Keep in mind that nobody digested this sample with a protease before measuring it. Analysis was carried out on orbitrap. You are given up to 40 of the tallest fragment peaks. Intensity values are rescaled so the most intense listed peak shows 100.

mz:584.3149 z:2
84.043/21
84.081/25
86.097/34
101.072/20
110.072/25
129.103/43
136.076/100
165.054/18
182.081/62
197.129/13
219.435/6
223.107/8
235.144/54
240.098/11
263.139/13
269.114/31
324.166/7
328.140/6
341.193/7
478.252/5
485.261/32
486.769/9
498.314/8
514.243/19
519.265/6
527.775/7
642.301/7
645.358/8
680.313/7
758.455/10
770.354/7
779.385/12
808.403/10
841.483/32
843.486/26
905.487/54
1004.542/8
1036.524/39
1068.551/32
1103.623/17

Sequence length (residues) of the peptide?
Its length is 9 residues.

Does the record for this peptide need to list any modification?
Yes, list oxidation on M3.

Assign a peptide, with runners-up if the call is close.
VYM(+15.99)NRVKEI
ID confidence: near certain, 99%
Next best: n/a

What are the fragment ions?
ion	m/z
immonium E-H2O	84.043
immonium K-NH3	84.081
immonium L/I	86.097
immonium Y	136.076
a2	235.144
b2	263.139
internal NRVK	498.314
b5	680.313
y6	758.455
b6	779.385
y7-CH4SO	841.483
b7-CH4SO	843.486
y7	905.487
b8	1036.524
y8	1068.551

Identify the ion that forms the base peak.
m/z 136.076 is labelled immonium Y, which refers to the immonium ion of tyrosine.

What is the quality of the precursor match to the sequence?
Computed m/z 584.3132, giving +3.0 ppm error.

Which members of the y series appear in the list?
y6, y7 and y8.